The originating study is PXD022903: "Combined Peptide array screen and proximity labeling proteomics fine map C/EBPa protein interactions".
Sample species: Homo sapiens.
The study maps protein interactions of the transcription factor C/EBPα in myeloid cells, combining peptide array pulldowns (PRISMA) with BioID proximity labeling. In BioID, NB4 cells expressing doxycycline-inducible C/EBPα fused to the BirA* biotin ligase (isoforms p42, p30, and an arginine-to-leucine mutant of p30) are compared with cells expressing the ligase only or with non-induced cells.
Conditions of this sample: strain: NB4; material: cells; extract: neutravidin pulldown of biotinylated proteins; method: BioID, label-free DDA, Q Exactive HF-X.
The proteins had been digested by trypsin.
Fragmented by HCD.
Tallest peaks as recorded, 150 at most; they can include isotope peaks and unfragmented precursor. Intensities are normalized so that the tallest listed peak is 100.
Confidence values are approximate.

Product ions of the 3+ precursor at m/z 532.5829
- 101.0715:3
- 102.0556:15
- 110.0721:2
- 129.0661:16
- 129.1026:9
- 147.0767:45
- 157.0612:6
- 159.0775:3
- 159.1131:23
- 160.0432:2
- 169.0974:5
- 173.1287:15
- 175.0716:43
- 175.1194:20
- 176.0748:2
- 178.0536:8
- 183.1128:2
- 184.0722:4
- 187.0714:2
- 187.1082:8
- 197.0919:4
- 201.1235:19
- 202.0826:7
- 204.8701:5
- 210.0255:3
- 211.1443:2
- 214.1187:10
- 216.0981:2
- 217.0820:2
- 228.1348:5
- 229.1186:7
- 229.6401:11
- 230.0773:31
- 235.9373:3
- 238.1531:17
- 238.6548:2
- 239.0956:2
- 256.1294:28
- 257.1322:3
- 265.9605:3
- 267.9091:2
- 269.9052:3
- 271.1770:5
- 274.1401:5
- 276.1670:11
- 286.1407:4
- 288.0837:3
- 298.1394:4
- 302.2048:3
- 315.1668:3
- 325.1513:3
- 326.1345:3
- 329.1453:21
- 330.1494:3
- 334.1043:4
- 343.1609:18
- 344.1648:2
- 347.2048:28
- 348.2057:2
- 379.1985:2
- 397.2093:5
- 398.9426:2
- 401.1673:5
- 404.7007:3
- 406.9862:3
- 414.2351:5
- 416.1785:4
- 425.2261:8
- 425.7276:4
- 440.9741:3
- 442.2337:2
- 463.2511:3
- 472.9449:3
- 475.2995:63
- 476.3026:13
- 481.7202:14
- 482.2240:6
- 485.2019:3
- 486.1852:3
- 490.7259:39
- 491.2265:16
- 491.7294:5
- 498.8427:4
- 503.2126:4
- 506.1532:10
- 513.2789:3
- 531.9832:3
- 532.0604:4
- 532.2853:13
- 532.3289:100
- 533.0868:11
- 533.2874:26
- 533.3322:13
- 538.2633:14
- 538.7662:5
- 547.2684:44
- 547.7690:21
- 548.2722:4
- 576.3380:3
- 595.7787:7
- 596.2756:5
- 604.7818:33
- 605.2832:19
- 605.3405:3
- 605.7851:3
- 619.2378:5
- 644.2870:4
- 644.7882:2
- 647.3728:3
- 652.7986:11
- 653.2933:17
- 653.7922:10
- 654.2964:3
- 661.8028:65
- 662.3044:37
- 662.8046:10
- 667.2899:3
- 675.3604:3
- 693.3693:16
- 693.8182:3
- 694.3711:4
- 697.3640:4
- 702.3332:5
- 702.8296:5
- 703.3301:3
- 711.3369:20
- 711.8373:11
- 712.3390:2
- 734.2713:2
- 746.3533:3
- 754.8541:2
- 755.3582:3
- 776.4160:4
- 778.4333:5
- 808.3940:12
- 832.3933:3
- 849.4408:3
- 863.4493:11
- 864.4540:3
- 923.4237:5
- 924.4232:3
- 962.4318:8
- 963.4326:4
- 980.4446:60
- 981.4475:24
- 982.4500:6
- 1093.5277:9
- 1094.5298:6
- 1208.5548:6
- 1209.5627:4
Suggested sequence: SSVNDIGDDW(+31.99)KATR
Confidence: highly likely
Modified residues: dioxidation on W10
Precursor mass error: +2.8 ppm
Bonds covered: 13 of 13
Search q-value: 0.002
Protein match: Avidin (AVD, P02701)
Position in protein: 125-138
Taxon: Gallus gallus
Precursor neutral mass: 1594.727 Da
Stretches of unproven order: none
Fragment assignments:
mz,ion
147.0767,a2
157.0612,b2-H2O
159.1131,internal SV-CO
169.0974,internal SV-H2O
175.0716,b2
175.1194,y1
176.0748,b2 iso1
187.1082,internal SV
201.1235,internal DI-CO
202.0826,internal ND-CO
214.1187,internal VN
229.1186,internal DI
229.6401,y4-NH3²⁺
230.0773,internal ND
238.1531,y4²⁺
238.6548,y4²⁺ iso1
256.1294,b3-H2O
257.1322,b3-H2O iso1
274.1401,b3
276.1670,y2
286.1407,internal DIG
288.0837,internal GDD
329.1453,internal VND
330.1494,internal VND iso1
334.1043,internal DW(+31.99)
343.1609,internal NDI
344.1648,internal NDI iso1
347.2048,y3
348.2057,y3 iso1
401.1673,internal DIGD
404.7007,y6²⁺
416.1785,internal SVND
442.2337,internal VNDI
475.2995,y4
476.3026,y4 iso1
481.7202,y8-H2O²⁺
482.2240,y8-H2O²⁺ iso1
485.2019,b5-H2O
486.1852,b5-NH3
490.7259,y8²⁺
491.2265,y8²⁺ iso1
491.7294,y8²⁺ iso2
503.2126,b5
506.1532,internal GDDW(+31.99)
538.2633,y9-H2O²⁺
538.7662,y9-H2O²⁺ iso1
547.2684,y9²⁺
547.7690,y9²⁺ iso1
548.2722,y9²⁺ iso2
595.7787,y10-H2O²⁺
596.2756,y10-H2O²⁺ iso1
604.7818,y10²⁺
605.2832,y10²⁺ iso1
605.7851,y10²⁺ iso2
652.7986,y11-H2O²⁺
653.2933,y11-NH3²⁺
653.7922,y11-NH3²⁺ iso1
654.2964,y11-NH3²⁺ iso2
661.8028,y11²⁺
662.3044,y11²⁺ iso1
662.8046,y11²⁺ iso2
675.3604,y5-H2O
693.3693,y5
694.3711,y5 iso1
702.3332,y12-H2O²⁺
702.8296,y12-NH3²⁺
703.3301,y12-NH3²⁺ iso1
711.3369,y12²⁺
711.8373,y12²⁺ iso1
712.3390,y12²⁺ iso2
754.8541,y13²⁺
755.3582,y13²⁺ iso1
808.3940,y6
923.4237,y7
924.4232,y7 iso1
962.4318,y8-H2O
963.4326,y8-H2O iso1
980.4446,y8
981.4475,y8 iso1
982.4500,y8 iso2
1093.5277,y9
1094.5298,y9 iso1
1208.5548,y10
1209.5627,y10 iso1